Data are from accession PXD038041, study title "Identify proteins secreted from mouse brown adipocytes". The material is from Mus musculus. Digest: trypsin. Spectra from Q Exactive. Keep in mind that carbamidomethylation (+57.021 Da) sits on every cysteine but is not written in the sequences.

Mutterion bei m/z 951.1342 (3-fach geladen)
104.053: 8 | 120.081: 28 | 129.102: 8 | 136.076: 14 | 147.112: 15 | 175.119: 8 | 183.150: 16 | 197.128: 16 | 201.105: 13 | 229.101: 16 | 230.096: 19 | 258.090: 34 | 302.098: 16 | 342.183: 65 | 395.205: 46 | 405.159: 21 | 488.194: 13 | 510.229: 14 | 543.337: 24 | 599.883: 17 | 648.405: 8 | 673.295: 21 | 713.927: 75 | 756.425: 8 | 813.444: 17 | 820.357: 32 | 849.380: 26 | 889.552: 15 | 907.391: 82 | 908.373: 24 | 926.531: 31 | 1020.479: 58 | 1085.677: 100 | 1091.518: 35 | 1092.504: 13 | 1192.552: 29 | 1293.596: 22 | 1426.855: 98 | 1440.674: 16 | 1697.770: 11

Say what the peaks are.
  175.12 y1 +R
  395.21 y3 +GY
  510.23 y4 +D
  673.30 y5 +Y
  820.36 y6 +F
  907.39 y7 +S
  1020.48 y8 +L
  1091.52 y9 +A
  1192.55 y10 +T
  1293.60 y11 +T
  1440.67 y12 +F
  1697.77 y14 +PC
  849.38 y14 2+
  756.43 b8
  813.44 b9 +G
  926.53 b10 +I
  201.11 internal PM-CO
  229.10 internal PM
  230.10 internal PC-CO
  258.09 internal PC
  342.18 internal IPM
  405.16 internal PCF
  104.05 immonium M
  120.08 immonium F
  136.08 immonium Y

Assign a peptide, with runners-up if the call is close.
VISTGVQAGIPMPCFTTALSFYDGYR
Assignment confidence: 0.99

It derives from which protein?
6-phosphogluconate dehydrogenase, decarboxylating (Pgd, Q9DCD0), residues 409 to 434.